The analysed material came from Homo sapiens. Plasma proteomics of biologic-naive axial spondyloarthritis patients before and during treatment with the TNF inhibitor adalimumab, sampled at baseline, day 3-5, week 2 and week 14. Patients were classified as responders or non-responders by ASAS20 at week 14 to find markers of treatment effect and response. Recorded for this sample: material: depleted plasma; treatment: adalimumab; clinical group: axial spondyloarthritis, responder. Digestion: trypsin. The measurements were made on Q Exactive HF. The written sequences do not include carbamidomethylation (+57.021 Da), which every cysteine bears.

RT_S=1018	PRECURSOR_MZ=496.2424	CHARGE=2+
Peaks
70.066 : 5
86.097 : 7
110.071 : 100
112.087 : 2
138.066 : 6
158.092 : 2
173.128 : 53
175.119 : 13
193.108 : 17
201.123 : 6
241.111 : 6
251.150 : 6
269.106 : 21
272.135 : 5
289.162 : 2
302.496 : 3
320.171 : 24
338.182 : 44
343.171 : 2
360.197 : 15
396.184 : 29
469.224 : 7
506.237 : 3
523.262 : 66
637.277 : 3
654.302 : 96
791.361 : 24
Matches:
1. SLHMYANR (prob. 0.99)
Formula: C42H66N14O12S | Theoretical neutral mass: 990.4705 Da | Bond coverage: 6 of 7 | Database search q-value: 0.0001 | Protein: Apolipoprotein B-100 (APOB, P04114) | Neutral mass: 990.470 Da | Order taken from the database: S1-L2
Annotation: 175.119 = y1 +R, 289.162 = y2 +N, 360.197 = y3 +A, 523.262 = y4 +Y, 654.302 = y5 +M, 791.361 = y6 +H, 396.184 = y6(2+), 201.123 = b2 +SL, 338.182 = b3 +H, 469.224 = b4 +M, 158.092 = y1-17, 272.135 = y2-17, 343.171 = y3-17, 506.237 = y4-17, 637.277 = y5-17, 320.171 = b3-18, 173.128 = a2, 241.111 = internal-HM-28, 251.150 = internal-LH, 269.106 = internal-HM, 86.097 = imm L/I, 110.071 = imm H, 112.087 = imm R-17